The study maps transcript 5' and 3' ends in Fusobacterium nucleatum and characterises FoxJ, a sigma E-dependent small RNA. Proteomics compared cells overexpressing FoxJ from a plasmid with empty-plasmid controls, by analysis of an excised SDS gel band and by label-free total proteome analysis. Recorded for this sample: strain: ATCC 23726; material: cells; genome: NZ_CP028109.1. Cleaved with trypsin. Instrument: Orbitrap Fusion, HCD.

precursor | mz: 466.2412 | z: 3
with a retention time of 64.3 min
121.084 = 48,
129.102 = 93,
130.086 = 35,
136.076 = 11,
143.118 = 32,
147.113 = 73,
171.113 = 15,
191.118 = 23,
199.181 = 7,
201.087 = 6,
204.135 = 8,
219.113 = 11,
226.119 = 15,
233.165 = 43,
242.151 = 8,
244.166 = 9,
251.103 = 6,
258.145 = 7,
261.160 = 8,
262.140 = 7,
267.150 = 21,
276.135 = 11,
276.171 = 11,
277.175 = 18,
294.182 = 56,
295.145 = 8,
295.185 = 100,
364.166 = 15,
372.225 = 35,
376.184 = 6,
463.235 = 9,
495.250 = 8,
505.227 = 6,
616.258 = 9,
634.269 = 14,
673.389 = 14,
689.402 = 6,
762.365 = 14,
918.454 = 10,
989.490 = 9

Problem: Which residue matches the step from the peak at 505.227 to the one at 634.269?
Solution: The observed gap, 129.042, agrees with the residue mass of glutamate (E), 129.043.

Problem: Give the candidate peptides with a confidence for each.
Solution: IFFAGVKEENDK
Est. probability: 0.99

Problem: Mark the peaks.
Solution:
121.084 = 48 ?,
129.102 = 93 y_1-H2O,
130.086 = 35 y_1-NH3,
136.076 = 11 ?,
143.118 = 32 ?,
147.113 = 73 y_1,
171.113 = 15 ?,
191.118 = 23 ?,
199.181 = 7 ?,
201.087 = 6 ?,
204.135 = 8 ?,
219.113 = 11 ?,
226.119 = 15 ?,
233.165 = 43 a_2,
242.151 = 8 ?,
244.166 = 9 ?,
251.103 = 6 ?,
258.145 = 7 ?,
261.160 = 8 b_2,
262.140 = 7 y_2,
267.150 = 21 ?,
276.135 = 11 int FAG,
276.171 = 11 ?,
277.175 = 18 ?,
294.182 = 56 ?,
295.145 = 8 ?,
295.185 = 100 ?,
364.166 = 15 ?,
372.225 = 35 ?,
376.184 = 6 y_3,
463.235 = 9 ?,
495.250 = 8 y_9^2+,
505.227 = 6 y_4,
616.258 = 9 y_5-H2O,
634.269 = 14 y_5,
673.389 = 14 ?,
689.402 = 6 ?,
762.365 = 14 y_6,
918.454 = 10 y_8,
989.490 = 9 y_9